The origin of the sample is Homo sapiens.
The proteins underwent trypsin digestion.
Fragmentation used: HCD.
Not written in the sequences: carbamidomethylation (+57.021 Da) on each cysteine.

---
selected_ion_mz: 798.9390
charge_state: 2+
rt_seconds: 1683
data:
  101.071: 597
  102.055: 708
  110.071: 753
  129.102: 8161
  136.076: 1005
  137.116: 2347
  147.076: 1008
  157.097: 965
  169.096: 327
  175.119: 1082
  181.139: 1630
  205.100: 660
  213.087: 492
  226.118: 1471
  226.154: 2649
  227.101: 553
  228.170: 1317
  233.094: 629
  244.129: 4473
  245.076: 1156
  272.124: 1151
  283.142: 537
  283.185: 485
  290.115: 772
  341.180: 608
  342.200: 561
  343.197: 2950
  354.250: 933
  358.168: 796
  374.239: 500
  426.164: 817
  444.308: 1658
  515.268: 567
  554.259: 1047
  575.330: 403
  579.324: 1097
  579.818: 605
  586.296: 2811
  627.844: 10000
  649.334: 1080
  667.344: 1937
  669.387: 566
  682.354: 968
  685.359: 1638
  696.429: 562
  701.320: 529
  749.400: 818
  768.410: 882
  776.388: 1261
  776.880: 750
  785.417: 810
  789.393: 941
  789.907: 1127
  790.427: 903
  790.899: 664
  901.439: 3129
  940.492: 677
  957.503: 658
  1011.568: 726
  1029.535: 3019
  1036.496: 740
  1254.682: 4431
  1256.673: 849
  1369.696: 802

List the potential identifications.
VKDPKKSLDFYTR, 0.99

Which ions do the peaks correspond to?
- 175.119: y1
- 586.296: y4
- 701.320: y5
- 901.439: y7
- 1029.535: y8
- 515.268: y8^2
- 579.324: y9^2
- 1254.682: y10
- 627.844: y10^2
- 1369.696: y11
- 685.359: y11^2
- 749.400: y12^2
- 228.170: b2
- 343.197: b3
- 790.427: prec-17^2
- 213.087: DP internal
- 226.154: PK internal
- 244.129: KD internal
- 341.180: KDP internal
- 354.250: PKK internal
- 426.164: DFY internal
- 669.387: PKKSLD internal
- 136.076: imm. Y

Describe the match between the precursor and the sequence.
The error is -2.3 ppm relative to the theoretical m/z of 798.9408.